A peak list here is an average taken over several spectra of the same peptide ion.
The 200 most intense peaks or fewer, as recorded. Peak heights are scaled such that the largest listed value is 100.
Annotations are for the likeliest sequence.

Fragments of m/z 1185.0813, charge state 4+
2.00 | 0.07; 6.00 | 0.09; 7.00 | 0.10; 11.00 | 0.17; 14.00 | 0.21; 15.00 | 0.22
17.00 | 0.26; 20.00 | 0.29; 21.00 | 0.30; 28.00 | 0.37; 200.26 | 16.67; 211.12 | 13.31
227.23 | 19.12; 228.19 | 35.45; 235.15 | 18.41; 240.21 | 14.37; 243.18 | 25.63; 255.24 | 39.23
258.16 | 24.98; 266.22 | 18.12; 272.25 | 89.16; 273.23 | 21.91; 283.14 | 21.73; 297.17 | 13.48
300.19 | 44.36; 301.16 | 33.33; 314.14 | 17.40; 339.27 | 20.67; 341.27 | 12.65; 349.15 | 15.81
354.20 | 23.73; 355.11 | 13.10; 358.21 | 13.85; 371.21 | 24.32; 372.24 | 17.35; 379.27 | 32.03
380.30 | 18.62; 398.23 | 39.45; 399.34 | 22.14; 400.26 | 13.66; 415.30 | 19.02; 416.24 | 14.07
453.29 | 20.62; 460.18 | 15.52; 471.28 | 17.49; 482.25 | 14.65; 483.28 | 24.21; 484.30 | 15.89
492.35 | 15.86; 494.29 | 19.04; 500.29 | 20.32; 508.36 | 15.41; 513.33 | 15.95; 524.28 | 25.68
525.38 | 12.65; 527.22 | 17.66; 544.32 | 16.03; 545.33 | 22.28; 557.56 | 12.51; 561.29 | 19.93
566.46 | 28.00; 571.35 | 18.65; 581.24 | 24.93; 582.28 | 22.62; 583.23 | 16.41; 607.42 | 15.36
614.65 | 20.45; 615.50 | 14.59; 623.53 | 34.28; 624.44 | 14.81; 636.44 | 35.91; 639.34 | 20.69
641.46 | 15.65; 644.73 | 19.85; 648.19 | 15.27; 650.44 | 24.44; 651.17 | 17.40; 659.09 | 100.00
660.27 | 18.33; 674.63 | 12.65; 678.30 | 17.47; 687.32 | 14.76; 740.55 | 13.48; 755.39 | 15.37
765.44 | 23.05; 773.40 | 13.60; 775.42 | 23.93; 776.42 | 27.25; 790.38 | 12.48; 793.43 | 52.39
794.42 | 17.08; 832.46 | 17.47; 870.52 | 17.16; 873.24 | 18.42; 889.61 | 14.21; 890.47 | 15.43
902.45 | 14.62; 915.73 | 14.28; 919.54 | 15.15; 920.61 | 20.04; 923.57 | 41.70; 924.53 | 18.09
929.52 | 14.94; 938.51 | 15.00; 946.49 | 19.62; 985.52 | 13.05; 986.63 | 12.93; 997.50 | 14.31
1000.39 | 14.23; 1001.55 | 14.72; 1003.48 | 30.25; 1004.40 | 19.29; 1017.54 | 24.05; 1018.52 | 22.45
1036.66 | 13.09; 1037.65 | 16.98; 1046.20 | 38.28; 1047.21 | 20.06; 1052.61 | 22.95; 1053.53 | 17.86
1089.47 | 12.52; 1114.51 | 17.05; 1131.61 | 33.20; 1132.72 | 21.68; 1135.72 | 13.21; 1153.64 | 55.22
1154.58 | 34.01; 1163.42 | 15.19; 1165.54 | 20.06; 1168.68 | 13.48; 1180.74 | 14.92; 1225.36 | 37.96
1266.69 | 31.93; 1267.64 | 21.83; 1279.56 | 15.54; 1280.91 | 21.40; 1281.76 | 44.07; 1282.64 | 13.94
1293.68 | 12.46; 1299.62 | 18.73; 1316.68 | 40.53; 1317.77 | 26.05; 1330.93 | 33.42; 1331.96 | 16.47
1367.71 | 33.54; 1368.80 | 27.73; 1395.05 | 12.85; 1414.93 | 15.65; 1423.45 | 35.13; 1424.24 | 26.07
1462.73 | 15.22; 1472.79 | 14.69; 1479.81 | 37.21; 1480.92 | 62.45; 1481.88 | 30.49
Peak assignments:
243.18	y2-NH3
379.27	y3
508.36	y4
566.46	b9²⁺
623.53	b10²⁺
636.44	y5
659.09	b11²⁺
678.30	b5
740.55	b12²⁺
765.44	y6
775.42	b6-H2O
776.42	b6-NH3
793.43	b6
794.42	b6 iso1
889.61	b15²⁺
890.47	b7
923.57	y8
924.53	y8 iso1
946.49	b16²⁺
985.52	b8-H2O
1003.48	b8
1004.40	b8 iso1
1046.20	y17²⁺
1052.61	y9
1053.53	y9 iso1
1131.61	b9
1132.72	b9 iso1
1153.64	y10
1154.58	y10 iso1
1225.36	y20²⁺
1266.69	y11
1267.64	y11 iso1
1281.76	y21²⁺
1299.62	b11-NH3
1316.68	b11
1317.77	b11 iso1
1330.93	y22²⁺
1367.71	y12
1368.80	y12 iso1
1423.45	y24²⁺
1462.73	b12-NH3
1479.81	b12
1480.92	y25²⁺
Suggested sequence: WL[Label:13C(6)]DEKDPLQNAYVQANGQVIN[Deamidated]QDPYHYYTITESAEQEL[Label:13C(6)]IK (confidence 75%); or WL[Label:13C(6)]DEKDPLQNAYVQAN[Deamidated]GQVINQDPYHYYTITESAEQEL[Label:13C(6)]IK (confidence 20%)
Positional isomers that this scan does not fully resolve.
From protein: Bifunctional glutathionylspermidine synthetase/amidase (gss, P0AES0)
Location: 226-265
Taxon: Escherichia coli

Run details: The sample originates from Escherichia coli. The spectra were recorded with HCD fragmentation. MS2 resolution: low (0.5 m/z tolerance).